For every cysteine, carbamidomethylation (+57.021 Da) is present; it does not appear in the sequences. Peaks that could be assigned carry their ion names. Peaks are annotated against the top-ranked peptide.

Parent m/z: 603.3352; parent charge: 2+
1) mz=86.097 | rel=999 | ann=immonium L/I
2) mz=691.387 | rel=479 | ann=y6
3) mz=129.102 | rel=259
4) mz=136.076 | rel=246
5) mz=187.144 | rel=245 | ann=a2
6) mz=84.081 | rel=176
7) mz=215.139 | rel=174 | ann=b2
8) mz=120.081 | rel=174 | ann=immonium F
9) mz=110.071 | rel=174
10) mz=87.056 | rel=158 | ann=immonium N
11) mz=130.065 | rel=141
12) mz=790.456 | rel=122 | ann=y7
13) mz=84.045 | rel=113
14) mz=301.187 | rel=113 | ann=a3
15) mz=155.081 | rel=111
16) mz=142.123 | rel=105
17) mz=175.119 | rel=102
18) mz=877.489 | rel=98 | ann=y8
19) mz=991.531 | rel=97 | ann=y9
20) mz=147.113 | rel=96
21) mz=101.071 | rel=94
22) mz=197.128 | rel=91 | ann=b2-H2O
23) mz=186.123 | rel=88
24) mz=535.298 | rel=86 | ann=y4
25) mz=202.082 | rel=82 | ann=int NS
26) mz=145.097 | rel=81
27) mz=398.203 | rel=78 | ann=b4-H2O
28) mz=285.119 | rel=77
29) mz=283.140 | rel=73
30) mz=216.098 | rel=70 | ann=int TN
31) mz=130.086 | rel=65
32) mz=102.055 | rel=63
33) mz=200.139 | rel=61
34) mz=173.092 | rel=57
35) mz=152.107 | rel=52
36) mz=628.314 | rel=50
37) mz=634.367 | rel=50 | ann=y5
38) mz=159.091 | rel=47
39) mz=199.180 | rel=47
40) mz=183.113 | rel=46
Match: LTNSVGVNVRF [very strong, 99%]
Modified residues: none | Calculated monoisotopic mass: 1204.6564 Da | Error: -0.5 ppm | Matched intensity: 56% | Backbone bonds with an ion: 6 of 10 | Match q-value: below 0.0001 | Protein's organism: Aliivibrio salmonicida

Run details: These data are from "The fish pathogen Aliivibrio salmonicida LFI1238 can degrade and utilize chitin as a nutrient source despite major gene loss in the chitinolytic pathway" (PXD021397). Sample from Aliivibrio salmonicida LFI1238. Recorded for this sample: strain: LFI1238; medium: minimal medium with 1% beta-chitin as sole carbon source; time: mid-exponential phase. Digestion protease: trypsin. Peptides were fragmented with HCD and the spectra were recorded on Q Exactive.